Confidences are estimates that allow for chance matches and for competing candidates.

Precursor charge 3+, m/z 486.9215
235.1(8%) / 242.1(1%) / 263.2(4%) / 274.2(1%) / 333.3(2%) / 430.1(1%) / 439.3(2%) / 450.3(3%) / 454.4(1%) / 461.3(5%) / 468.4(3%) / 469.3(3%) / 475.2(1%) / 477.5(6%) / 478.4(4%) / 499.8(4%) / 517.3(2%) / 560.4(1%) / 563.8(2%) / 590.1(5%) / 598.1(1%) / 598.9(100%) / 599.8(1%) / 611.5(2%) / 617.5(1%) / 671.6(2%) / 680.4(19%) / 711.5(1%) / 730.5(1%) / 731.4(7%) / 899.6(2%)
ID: VYYRPGYVQTGR [99%]
Mods: none
Chemical formula: C67H99N19O18
Monoisotopic mass: 1457.7415 Da
Precursor error: +0.8 ppm
Explained intensity: 78%
Source protein: Peptidase M20 dimerisation domain-containing protein (NWMN_0047, A0A0H3K5J0)
Species: Staphylococcus aureus
Neutral mass: 1457.743 Da
Stretches of unproven order: P5-Y7, T10-R12
Assigned peaks:
y10²⁺ 598.9
y11²⁺ 680.4
a2 235.1
y4 461.3
y10-H2O²⁺ 590.1
b2 263.2
b8²⁺ 499.8
b7²⁺ 450.3
b9²⁺ 563.8
y8²⁺ 439.3
y9²⁺ 517.3
b7 899.6

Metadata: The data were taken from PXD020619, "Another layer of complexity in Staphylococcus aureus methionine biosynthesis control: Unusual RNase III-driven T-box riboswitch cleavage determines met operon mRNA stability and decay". The specimen is from Staphylococcus aureus subsp. aureus str. Newman. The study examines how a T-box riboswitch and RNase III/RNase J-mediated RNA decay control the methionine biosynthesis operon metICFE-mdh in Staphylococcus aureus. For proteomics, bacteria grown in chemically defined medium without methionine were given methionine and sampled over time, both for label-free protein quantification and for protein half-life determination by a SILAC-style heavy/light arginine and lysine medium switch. enzyme=trypsin. Fragmentation method: CID. Fragment m/z values are accurate only to about 0.5.